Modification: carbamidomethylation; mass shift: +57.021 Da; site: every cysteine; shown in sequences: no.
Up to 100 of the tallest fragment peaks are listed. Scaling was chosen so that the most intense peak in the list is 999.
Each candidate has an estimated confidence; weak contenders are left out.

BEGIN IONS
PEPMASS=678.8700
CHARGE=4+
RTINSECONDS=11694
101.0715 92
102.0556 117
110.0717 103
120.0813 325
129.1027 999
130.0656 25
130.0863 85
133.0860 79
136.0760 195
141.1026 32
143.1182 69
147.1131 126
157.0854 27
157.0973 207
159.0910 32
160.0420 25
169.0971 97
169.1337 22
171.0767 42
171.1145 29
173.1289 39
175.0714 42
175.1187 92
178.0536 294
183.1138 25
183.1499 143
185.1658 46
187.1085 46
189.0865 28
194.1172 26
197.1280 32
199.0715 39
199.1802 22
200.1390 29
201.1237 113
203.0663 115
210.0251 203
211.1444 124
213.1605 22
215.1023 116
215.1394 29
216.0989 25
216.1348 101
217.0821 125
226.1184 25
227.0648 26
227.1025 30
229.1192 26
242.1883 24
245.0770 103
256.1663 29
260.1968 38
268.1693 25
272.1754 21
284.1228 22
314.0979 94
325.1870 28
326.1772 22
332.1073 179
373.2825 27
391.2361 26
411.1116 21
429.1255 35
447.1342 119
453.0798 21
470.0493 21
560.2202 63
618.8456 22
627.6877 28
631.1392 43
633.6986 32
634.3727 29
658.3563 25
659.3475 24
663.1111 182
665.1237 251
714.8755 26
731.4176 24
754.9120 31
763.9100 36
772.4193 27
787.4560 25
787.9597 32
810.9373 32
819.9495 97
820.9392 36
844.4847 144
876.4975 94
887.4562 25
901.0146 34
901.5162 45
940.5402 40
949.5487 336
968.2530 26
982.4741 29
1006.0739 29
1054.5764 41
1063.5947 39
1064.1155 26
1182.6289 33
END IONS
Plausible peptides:
  GVVDSEDLPLNISREMLQQSKILK | probable
Modified residues: none | Chemical formula: C117H202N32O39S | Calculated monoisotopic mass: 2711.4528 Da | Precursor error: -0.7 ppm | Explained intensity: 38% | Bond coverage: 11 of 23
Peak identities: 101.0715 immonium Q, 102.0556 immonium E, 129.1027 a2, 130.0863 y1-NH3, 147.1131 y1, 157.0973 b2, 242.1883 y2-H2O, 256.1663 b3, 260.1968 y2, 314.0979 internal-DSE-H2O, 325.1870 internal-PLN, 332.1073 internal-DSE, 373.2825 y3, 447.1342 internal-DSED, 787.4560 y13++, 787.9597 y13++ M+1, 844.4847 y14++, 901.0146 y15++, 901.5162 y15++ M+1, 940.5402 y16-H2O++, 949.5487 y16++, 1006.0739 y17++, 1063.5947 y18++

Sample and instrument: Sampled organism(s): Homo sapiens. Conditions of this sample: material: peripheral blood mononuclear cells; treatment: inflammatory stimulation; extract: cytoplasmic protein fraction; method: Q Exactive, shotgun LC-MS/MS. Digestion of the proteins employed trypsin. Fragmentation = HCD.